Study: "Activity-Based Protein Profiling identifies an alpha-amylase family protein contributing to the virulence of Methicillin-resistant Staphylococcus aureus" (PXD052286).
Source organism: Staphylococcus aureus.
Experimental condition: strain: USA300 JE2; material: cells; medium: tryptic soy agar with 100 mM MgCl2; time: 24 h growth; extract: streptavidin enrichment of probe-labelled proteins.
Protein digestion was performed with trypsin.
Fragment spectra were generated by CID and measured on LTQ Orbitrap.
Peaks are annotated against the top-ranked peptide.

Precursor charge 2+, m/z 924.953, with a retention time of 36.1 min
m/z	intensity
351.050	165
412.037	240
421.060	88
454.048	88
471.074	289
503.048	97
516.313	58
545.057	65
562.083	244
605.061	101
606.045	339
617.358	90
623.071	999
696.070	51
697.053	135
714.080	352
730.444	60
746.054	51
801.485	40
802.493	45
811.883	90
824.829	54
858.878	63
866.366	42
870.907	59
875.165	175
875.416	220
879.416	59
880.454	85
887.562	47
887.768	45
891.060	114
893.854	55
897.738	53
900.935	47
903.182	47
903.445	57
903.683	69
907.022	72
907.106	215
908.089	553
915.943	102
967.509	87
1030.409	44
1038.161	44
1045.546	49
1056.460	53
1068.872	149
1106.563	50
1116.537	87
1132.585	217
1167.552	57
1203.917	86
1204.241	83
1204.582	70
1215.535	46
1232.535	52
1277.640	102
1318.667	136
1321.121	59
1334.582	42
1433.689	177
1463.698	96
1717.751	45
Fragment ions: y4 = 516.31 | y5 +T = 617.36 | y6 +L = 730.44 | y7 +A = 801.49 | y9 +DE = 1045.55 | y10 +S = 1132.59 | y11 +W = 1318.67 | y12 +D = 1433.69 | b12 = 1232.54 | b10-18 = 1030.41 | precursor-18^2+ = 915.94
Match: TGSGIDWSDEALTQQIK [0.90]
Mods: none | Theoretical neutral mass: 1847.8901 Da | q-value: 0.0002 | Protein match: 4,4'-diapophytoene desaturase (4,4'-diaponeurosporene-forming) (crtN, Q99R76) | Residues: 384-400 | Protein's organism: Staphylococcus aureus